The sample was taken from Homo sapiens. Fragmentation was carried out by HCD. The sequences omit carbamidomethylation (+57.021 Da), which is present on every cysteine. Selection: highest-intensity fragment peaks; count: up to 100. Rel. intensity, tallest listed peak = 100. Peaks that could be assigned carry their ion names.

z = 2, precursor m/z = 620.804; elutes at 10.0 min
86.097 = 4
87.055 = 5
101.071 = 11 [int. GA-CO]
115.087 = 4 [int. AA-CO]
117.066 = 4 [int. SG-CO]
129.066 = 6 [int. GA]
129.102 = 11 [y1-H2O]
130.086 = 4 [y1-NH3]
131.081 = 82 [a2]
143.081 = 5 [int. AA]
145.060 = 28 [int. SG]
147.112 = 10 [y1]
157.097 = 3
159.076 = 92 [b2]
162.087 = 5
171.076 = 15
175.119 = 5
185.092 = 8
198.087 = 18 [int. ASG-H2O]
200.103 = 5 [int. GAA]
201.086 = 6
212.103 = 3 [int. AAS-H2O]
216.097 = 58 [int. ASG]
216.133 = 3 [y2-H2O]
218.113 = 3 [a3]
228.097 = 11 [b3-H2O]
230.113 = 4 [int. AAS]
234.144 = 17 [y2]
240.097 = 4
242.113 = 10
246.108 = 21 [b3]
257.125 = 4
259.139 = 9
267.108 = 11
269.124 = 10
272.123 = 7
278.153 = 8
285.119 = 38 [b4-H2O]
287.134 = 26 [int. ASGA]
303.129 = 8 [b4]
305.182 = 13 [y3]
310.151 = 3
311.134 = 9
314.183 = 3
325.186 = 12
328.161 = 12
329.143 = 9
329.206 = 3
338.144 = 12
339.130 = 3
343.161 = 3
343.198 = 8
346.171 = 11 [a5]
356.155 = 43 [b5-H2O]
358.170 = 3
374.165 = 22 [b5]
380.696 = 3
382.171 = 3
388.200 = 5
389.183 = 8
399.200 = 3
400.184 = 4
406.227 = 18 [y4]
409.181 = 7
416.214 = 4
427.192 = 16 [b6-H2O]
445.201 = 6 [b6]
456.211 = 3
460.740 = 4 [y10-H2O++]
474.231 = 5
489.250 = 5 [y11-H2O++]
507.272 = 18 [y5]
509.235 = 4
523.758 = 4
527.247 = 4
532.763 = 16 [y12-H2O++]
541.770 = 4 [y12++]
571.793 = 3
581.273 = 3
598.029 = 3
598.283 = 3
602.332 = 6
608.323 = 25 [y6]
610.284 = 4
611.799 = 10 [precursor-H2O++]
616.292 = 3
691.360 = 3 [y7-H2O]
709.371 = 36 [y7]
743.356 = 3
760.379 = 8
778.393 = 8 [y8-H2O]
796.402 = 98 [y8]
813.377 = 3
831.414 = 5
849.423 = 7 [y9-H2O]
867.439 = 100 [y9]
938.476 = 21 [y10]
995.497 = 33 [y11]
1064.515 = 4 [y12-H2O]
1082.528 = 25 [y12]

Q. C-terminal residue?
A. Lysine (K)

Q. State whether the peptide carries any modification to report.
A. No, none.

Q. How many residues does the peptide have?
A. It contains 14 residues.

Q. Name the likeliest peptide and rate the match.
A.
1) SASGAASTTTTASK | very high

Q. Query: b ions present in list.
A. b2, b3, b4, b5 and b6.

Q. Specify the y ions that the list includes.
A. y1, y2, y3, y4, y5, y6, y7, y8, y9, y10, y11 and y12.